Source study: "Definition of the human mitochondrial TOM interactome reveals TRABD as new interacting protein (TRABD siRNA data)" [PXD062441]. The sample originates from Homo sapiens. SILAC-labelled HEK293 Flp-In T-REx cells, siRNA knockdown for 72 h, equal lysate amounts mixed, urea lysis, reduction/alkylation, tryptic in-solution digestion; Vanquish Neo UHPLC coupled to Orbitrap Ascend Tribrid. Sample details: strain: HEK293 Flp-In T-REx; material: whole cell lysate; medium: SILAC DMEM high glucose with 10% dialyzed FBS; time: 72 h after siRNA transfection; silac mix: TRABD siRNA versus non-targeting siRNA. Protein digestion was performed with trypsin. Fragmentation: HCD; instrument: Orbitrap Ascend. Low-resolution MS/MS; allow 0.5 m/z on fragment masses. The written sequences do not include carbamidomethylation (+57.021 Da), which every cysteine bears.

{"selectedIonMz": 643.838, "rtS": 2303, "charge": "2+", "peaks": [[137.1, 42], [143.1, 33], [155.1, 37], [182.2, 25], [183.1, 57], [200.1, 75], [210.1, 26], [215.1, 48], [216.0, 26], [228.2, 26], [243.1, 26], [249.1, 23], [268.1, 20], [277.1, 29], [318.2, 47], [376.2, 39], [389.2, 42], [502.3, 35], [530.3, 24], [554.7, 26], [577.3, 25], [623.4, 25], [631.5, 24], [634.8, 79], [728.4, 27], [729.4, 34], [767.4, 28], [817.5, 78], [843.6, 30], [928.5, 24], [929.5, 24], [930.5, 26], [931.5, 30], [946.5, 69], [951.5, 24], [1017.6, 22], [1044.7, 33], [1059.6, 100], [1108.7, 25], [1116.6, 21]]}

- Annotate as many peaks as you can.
  155.1 (y1); 318.2 (y2); 389.2 (y3); 502.3 (y4); 631.5 (y5); 817.5 (y7); 946.5 (y8); 1059.6 (y9); 530.3 (y9 2+); 228.2 (b2); 137.1 (y1-H2O); 928.5 (y8-H2O); 210.1 (b2-H2O); 767.4 (b7-H2O); 951.5 (b9-H2O); 200.1 (a2); 634.8 (prec-H2O 2+)

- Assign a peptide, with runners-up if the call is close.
  QVLEGEEIAYK[+8.0142]
Confidence: secure, 99%